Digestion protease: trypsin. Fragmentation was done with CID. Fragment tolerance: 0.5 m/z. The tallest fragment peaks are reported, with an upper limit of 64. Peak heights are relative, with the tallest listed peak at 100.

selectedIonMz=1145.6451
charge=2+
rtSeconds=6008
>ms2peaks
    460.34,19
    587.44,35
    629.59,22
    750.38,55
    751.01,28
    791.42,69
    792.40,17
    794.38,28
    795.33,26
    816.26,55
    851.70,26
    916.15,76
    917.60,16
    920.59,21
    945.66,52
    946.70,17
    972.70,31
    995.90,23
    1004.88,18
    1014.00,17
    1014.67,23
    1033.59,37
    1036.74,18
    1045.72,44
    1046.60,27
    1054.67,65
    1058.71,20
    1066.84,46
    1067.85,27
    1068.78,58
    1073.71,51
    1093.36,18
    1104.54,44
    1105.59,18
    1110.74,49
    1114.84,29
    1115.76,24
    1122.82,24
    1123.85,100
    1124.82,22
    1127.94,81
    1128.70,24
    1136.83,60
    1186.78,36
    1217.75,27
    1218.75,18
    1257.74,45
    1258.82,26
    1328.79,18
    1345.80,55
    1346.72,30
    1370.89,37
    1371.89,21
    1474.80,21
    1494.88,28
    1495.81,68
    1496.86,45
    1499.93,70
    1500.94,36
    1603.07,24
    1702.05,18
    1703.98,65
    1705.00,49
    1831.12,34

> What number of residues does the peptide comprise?
It contains 16 residues.

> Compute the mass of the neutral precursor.
From (m/z − 1.00728) × 2 we get 2289.276 Da.

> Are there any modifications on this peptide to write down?
Yes, namely a TMT 6/10/11-plex tag on the N-terminus and a TMT 6/10/11-plex tag on K1.

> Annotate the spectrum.
460.34 (y4) | 791.42 (y7) | 920.59 (y8) | 1033.59 (y9) | 1104.54 (y10) | 1217.75 (y11) | 1345.80 (y12) | 1474.80 (y13) | 1703.98 (y15) | 587.44 (b1) | 945.66 (b4) | 1073.71 (b5) | 1186.78 (b6) | 1257.74 (b7) | 1370.89 (b8) | 1499.93 (b9) | 816.26 (b10^2) | 1702.05 (b11) | 851.70 (b11^2) | 1831.12 (b12) | 916.15 (b12^2) | 972.70 (b13^2) | 1058.71 (b15^2) | 1328.79 (y12-NH3) | 917.60 (a4) | 1045.72 (a5) | 1136.83 (precursor-H2O^2) | 792.40 (y7 iso1) | 946.70 (b4 iso1) | 1105.59 (y10 iso1) | 1218.75 (y11 iso1) | 1258.82 (b7 iso1) | 1346.72 (y12 iso1) | 1371.89 (b8 iso1) | 1500.94 (b9 iso1) | 1705.00 (y15 iso1)

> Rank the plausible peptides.
(+229.16)-K(+229.16)TQEQLALEMAELTAR 0.99

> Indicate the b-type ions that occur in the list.
b1, b4, b5, b6, b7, b8, b9, b10, b11, b12, b13 and b15.

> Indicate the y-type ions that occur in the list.
y4, y7, y8, y9, y10, y11, y12, y13 and y15.

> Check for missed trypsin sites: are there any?
1, on the C-terminal side of K1.